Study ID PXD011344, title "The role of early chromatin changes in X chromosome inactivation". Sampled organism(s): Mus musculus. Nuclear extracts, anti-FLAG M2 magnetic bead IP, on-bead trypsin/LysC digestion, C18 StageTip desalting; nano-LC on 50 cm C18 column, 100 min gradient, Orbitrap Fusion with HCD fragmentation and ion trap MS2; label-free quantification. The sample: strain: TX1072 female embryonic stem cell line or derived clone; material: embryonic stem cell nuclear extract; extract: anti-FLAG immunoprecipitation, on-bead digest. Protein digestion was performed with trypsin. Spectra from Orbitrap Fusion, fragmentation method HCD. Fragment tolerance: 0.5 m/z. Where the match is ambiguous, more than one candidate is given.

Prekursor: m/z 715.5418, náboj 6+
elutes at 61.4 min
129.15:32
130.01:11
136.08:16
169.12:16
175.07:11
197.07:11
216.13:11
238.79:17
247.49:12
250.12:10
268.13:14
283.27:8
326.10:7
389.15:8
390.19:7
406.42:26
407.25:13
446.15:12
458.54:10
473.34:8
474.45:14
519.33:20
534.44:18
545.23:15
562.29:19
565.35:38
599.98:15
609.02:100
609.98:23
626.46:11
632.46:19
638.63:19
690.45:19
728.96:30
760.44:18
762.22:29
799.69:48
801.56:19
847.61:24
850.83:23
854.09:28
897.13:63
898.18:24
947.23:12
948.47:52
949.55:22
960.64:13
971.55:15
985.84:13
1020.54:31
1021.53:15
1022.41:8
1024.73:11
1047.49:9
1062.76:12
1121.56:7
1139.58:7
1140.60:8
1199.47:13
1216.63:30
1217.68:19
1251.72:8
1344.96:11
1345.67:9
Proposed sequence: RLHSAPGLDLSKPLTAEMEHVLYEPSTVPVSQDSSNVRK, probability 99%
Modified residues: none; Chemical formula: C186H303N53O61S; Theoretical neutral mass: 4287.1958 Da; Mass error: +2.6 ppm; Matched intensity: 46%; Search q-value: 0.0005; Taxon: Mus musculus; Precursor neutral mass: 4287.207 Da
What each peak is:
129.15:32 a1 or y1-H2O
130.01:11 unknown
136.08:16 Y immonium
169.12:16 unknown
175.07:11 unknown
197.07:11 unknown
216.13:11 unknown
238.79:17 unknown
247.49:12 unknown
250.12:10 unknown
268.13:14 unknown
283.27:8 b5++
326.10:7 unknown
389.15:8 b3-H2O
390.19:7 unknown
406.42:26 unknown
407.25:13 unknown
446.15:12 unknown
458.54:10 unknown
473.34:8 unknown
474.45:14 b9++
519.33:20 unknown
534.44:18 unknown
545.23:15 unknown
562.29:19 unknown
565.35:38 b5
599.98:15 unknown
609.02:100 y11++
609.98:23 unknown
626.46:11 unknown
632.46:19 unknown
638.63:19 b12++
690.45:19 y6
728.96:30 b20+++
760.44:18 unknown
762.22:29 unknown
799.69:48 b22+++
801.56:19 unknown
847.61:24 unknown
850.83:23 unknown
854.09:28 b23+++
897.13:63 b24+++
898.18:24 unknown
947.23:12 y17++
948.47:52 unknown
949.55:22 unknown
960.64:13 unknown
971.55:15 unknown
985.84:13 unknown
1020.54:31 y9
1021.53:15 y9 13C
1022.41:8 unknown
1024.73:11 unknown
1047.49:9 unknown
1062.76:12 unknown
1121.56:7 y20++
1139.58:7 unknown
1140.60:8 unknown
1199.47:13 unknown
1216.63:30 y11
1217.68:19 y11 13C
1251.72:8 y22++
1344.96:11 b24++
1345.67:9 unknown